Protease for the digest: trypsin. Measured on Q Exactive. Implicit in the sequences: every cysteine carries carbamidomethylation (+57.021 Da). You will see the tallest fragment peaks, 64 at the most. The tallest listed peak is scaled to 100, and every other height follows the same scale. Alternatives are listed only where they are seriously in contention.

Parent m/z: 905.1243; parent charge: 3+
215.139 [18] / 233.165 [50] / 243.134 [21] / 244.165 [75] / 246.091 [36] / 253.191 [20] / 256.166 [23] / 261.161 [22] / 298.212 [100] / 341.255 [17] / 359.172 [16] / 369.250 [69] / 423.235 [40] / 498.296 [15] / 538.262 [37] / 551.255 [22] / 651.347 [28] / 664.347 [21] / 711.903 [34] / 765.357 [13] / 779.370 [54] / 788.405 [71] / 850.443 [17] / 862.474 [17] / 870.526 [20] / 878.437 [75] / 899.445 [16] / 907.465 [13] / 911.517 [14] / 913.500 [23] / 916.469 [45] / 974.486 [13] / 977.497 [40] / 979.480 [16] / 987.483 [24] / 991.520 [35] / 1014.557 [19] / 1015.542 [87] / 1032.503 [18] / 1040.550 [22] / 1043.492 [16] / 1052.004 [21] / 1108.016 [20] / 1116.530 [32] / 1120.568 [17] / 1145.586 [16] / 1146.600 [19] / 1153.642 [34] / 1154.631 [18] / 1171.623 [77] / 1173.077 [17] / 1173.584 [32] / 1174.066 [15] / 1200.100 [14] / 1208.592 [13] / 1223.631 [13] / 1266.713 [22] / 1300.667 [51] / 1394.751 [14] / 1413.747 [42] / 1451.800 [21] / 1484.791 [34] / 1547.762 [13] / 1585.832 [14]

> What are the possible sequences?
ALLALEECNNTALEGVVQHIDFTR
Confidence: 99%

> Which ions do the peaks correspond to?
  298.21 b(3)
  1015.54 y(8)
  1171.62 y(10)
  788.41 y(6)
  369.25 b(4)
  1300.67 y(11)
  916.47 y(7)
  1413.75 y(12)
  423.24 y(3)
  538.26 y(4)
  1484.79 y(13)
  1116.53 y(19)^2+
  1173.58 y(20)^2+ isotope
  651.35 y(5)
  987.48 y(17)^2+
  256.17 internal GVV
  243.13 internal LE
  1052.00 y(18)^2+
  1108.02 y(19)-NH3^2+
  215.14 internal LE-CO
  850.44 y(15)^2+
  1173.08 y(20)^2+
  341.26 a(4)
  899.45 parent-NH3^3+
  1043.49 y(18)-NH3^2+
  1585.83 y(14)
  907.47 y(16)^2+
  1208.59 y(21)^2+

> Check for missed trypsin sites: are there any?
No, none.

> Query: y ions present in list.
y3, y4, y5, y6, y7, y8, y10, y11, y12, y13, y14, y15, y16, y17, y18, y19, y20 and y21.